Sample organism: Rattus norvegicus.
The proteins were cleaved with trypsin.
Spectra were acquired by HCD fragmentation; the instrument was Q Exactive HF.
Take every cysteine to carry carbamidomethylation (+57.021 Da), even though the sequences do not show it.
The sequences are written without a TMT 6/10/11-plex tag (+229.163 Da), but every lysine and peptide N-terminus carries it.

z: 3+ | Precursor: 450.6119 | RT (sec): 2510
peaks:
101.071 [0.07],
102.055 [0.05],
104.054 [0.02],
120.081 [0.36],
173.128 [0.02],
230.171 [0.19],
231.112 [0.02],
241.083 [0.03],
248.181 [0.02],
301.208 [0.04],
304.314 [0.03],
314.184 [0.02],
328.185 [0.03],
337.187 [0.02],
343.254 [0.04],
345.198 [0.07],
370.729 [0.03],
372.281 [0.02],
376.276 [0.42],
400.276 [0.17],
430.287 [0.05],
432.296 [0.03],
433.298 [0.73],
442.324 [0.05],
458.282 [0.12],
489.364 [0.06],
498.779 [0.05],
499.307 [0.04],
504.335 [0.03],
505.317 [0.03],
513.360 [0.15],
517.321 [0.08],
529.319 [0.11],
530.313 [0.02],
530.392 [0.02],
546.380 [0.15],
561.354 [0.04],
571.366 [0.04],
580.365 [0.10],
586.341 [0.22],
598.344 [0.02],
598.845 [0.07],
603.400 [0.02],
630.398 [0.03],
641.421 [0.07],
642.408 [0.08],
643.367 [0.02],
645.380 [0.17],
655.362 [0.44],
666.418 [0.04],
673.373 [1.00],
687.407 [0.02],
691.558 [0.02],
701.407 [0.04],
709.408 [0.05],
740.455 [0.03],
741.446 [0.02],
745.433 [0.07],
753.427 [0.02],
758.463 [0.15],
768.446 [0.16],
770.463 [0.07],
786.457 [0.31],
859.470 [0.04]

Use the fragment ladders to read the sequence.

With a charge of 3+, the precursor at m/z 450.6119 amounts to 1348.814 Da as a neutral molecule.

The y series goes from the C-terminus, and its starting value is water plus a proton (19.018):
y1 376.276: +357.258 = K(+229.16)
y2 433.298: +57.022 = G
y3 580.365: +147.067 = F
y4 709.408: +129.043 = E
Beyond the last y ion, up to the whole peptide (MH+): 640.41 = a gap, not read here

Starting from a proton (1.007), the b series reads from the N-terminus:
b1 301.208: +300.201 = A with the terminal +229.16
b2 400.276: +99.068 = V
b3 513.360: +113.084 = L/I
b4 641.421: +128.061 = Q
b5 770.463: +129.042 = E
MH+ less water exceeds the last b ion by 561.35, corresponding to a gap, not read here

The matching peptide is AVLQEFGK; 1348.812 Da is its calculated mass. Caveat: nothing in these steps tells L from I.

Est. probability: 99%
Labelled peaks: {"y1": 376.276, "y2": 433.298, "y3": 580.365, "y4": 709.408, "b1": 301.208, "b2": 400.276, "b3": 513.360, "b4": 641.421, "b5": 770.463, "b5-NH3": 753.427, "a2": 372.281, "immonium Q": 101.071, "immonium E": 102.055, "immonium F": 120.081, "intact tag": 230.171}